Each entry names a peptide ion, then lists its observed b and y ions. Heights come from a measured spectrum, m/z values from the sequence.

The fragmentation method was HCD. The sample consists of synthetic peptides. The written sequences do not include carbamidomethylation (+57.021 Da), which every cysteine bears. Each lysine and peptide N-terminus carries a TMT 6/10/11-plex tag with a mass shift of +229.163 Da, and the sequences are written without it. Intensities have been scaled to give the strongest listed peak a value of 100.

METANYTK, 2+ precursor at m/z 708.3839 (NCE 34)
361.211 81 b(1)
376.276 100 y(1)
477.323 69 y(2)
490.253 98 b(2)
591.301 51 b(3)
640.387 47 y(3)
662.338 44 b(4)
754.430 41 y(4)
776.381 58 b(5)
825.467 46 y(5)
926.514 66 y(6)
939.444 40 b(6)
1040.492 21 b(7)
1055.557 50 y(7)

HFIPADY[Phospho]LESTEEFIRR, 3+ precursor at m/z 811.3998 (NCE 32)
175.119 79 y(1)
222.656 6 y(3)(2+)
296.190 35 y(4)(2+)
331.220 16 y(2)
360.711 25 y(5)(2+)
367.229 61 b(1)
425.233 21 y(6)(2+)
455.753 14 b(6)(2+)
475.756 14 y(7)(2+)
514.298 51 b(2)
519.272 71 y(8)(2+)
577.268 31 b(7)(2+)
583.794 25 y(9)(2+)
591.373 60 y(4)
627.382 100 b(3)
640.336 14 y(10)(2+)
698.331 11 b(9)(2+)
761.851 51 y(11)(2+)
903.409 65 y(14)(2+)
910.498 24 b(6)
959.951 11 y(15)(2+)
1033.485 25 y(16)(2+)
1129.540 15 b(16)(2+)
1395.655 8 b(9)

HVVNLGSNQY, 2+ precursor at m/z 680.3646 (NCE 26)
182.081 4 y(1)
310.140 21 y(2)
367.229 21 b(1)
396.750 15 b(5)(2+)
424.183 10 y(3)
425.261 37 b(6)(2+)
466.298 36 b(2)
468.777 15 b(7)(2+)
511.215 4 y(4)
525.798 53 b(8)(2+)
565.366 63 b(3)
568.236 6 y(5)
589.828 100 b(9)(2+)
679.409 76 b(4)
792.493 85 b(5)
795.363 8 y(7)
849.514 60 b(6)
894.432 3 y(8)
936.546 54 b(7)
1050.589 66 b(8)
1178.648 3 b(9)

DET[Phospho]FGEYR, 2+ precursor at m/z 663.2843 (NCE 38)
175.119 89 y(1)
338.182 26 y(2)
345.197 100 b(1)
474.240 66 b(2)
852.329 48 y(6)
981.371 41 y(7)

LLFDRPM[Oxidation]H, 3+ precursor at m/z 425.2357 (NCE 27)
156.077 78 y(1)
278.637 16 y(4)(2+)
303.112 3 y(2)
343.254 33 b(1)
400.165 11 y(3)
409.684 4 y(6)(2+)
437.771 46 b(5)(2+)
456.338 44 b(2)
466.226 3 y(7)(2+)
486.297 16 b(6)(2+)
559.815 100 b(7)(2+)
603.407 9 b(3)
671.293 7 y(5)
718.434 24 b(4)
818.361 6 y(6)
931.445 3 y(7)

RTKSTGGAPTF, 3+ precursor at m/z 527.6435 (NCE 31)
166.086 16 y(1)
267.134 4 y(2)
364.187 10 y(3)
545.343 1 b(6)(2+)
573.853 15 b(7)(2+)
609.372 100 b(8)(2+)
657.898 4 b(9)(2+)
708.422 36 b(10)(2+)

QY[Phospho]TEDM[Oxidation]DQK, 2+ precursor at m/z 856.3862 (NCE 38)
358.229 44 b(1)
376.276 31 y(1)
504.334 100 y(2)
601.258 16 b(2)
619.361 14 y(3)
766.397 11 y(4)
831.349 17 b(4)
946.376 45 b(5)
1208.438 6 b(7)
1354.544 4 y(8)

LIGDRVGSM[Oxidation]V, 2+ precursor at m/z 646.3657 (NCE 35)
265.122 15 y(2)
343.254 100 b(1)
352.154 6 y(3)
392.748 40 b(5)(2+)
442.282 9 b(6)(2+)
456.338 42 b(2)
470.793 8 b(7)(2+)
508.244 4 y(5)
513.360 7 b(3)
514.309 20 b(8)(2+)
587.826 40 b(9)(2+)
628.387 90 b(4)
664.345 29 y(6)
836.393 16 y(8)
949.477 21 y(9)